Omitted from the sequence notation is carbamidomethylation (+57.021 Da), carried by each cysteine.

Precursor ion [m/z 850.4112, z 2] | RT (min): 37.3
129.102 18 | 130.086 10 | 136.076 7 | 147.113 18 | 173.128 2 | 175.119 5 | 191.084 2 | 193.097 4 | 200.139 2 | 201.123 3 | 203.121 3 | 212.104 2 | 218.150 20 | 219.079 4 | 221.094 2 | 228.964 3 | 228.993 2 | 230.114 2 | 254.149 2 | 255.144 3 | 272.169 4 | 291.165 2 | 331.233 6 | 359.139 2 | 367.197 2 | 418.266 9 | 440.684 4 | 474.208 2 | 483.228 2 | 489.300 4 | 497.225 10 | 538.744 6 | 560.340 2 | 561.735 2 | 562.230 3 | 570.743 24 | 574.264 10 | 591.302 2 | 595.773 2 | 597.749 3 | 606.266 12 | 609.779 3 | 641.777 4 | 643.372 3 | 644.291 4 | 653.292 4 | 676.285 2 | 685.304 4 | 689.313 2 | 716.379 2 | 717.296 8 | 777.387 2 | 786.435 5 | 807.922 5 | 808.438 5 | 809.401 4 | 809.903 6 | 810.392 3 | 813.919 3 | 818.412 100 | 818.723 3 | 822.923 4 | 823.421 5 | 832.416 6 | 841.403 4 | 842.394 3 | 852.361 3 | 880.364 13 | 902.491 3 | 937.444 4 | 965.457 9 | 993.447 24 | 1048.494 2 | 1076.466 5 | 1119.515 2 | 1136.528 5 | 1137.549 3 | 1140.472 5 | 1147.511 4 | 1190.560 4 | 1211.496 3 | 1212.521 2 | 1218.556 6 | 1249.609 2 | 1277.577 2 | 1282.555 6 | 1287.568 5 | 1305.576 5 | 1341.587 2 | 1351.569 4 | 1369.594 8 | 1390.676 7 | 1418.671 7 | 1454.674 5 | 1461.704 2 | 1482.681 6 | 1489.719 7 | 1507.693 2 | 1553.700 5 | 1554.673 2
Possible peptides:
#1 RGMENEYIM[+15.9949]AASLAK (secure)
Modified residues: oxidation on M9; Elemental formula: C71H118N20O24S2; Precursor mass error: +0.5 ppm; Share of listed intensity explained: 65%; Bond coverage: 10 of 14; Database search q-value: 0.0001; Neutral mass: 1698.808 Da; Stretches of unproven order: R1-E4, N5-E6
Annotated peaks: 129.102 (y(1)-H2O), 130.086 (y(1)-NH3), 136.076 (Imm-Y), 147.113 (y(1)), 200.139 (y(2)-H2O), 201.123 (y(2)-NH3), 212.104 (internal AAS-H2O), 218.150 (y(2)), 230.114 (internal AAS), 331.233 (y(3)), 418.266 (y(4)), 440.684 (b(7)^2), 474.208 (b(4)), 489.300 (y(5)), 497.225 (b(8)^2), 560.340 (y(6)), 561.735 (b(9)-H2O^2), 562.230 (b(9)-NH3^2), 570.743 (b(9)^2), 597.749 (b(10)-NH3^2), 606.266 (b(10)^2), 641.777 (b(11)^2), 643.372 (y(7)-CH4SO), 676.285 (b(12)-H2O^2), 685.304 (b(12)^2), 717.296 (b(6)), 818.412 (precursor-CH4SO^2), 841.403 (precursor-H2O^2), 852.361 (a(7)), 880.364 (b(7)), 993.447 (b(8)), 1140.472 (b(9)), 1147.511 (b(10)-CH4SO), 1211.496 (b(10)), 1218.556 (b(11)-CH4SO), 1282.555 (b(11)), 1341.587 (a(12)), 1351.569 (b(12)-H2O), 1369.594 (b(12)), 1418.671 (b(13)-CH4SO), 1454.674 (a(13)), 1482.681 (b(13)), 1553.700 (b(14))

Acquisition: The sample: organism: Metallosphaera javensis; material: whole cells; treatment: none (host monoculture). Digest: trypsin. Tandem mass spectra were obtained on Orbitrap Exploris 480 by means of HCD fragmentation.